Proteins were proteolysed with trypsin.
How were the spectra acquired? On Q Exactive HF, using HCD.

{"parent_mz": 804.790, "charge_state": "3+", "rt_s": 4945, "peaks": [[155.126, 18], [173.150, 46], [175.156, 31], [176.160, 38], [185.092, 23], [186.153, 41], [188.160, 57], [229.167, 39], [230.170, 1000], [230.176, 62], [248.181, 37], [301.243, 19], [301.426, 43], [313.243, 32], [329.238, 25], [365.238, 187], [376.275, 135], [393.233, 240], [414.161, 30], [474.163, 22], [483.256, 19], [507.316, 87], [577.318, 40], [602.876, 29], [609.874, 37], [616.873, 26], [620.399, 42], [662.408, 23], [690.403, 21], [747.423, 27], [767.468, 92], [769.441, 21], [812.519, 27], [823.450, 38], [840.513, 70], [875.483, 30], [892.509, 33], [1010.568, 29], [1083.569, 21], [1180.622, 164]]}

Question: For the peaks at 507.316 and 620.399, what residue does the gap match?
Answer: The distance between the peaks is 113.083, which fits the residue mass of leucine or isoleucine (L/I), 113.084.

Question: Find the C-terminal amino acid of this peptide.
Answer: Lysine [K].

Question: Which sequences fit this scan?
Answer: [TMT6plex]-YPSLGQK[TMT6plex]PGGSDFLMK[TMT6plex] (confidence 0.99)

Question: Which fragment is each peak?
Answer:
y_1: 376.275
y_2: 507.316
y_3: 620.399
y_4: 767.468
y_8: 1083.569
y_9: 1180.622
y_10^2: 769.441
y_15^2: 1010.568
b_1: 393.233
b_3: 577.318
b_4: 690.403
b_5: 747.423
b_6: 875.483
b_7^2: 616.873
b_12^2: 823.450
a_1: 365.238
a_4: 662.408
internal-PGGSD: 414.161
internal-PSLGQ: 483.256
internal-PSLGQK[TMT6plex]: 840.513
tag ion: 230.170

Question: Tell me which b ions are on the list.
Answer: b1, b3, b4, b5, b6, b7 and b12.

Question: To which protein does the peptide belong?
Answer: Alpha-endosulfine (Ensa, P60840), residues 41 to 56.

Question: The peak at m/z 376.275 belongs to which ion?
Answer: What appears at m/z 376.275 is y_1, namely the last residue (K), charge 1+.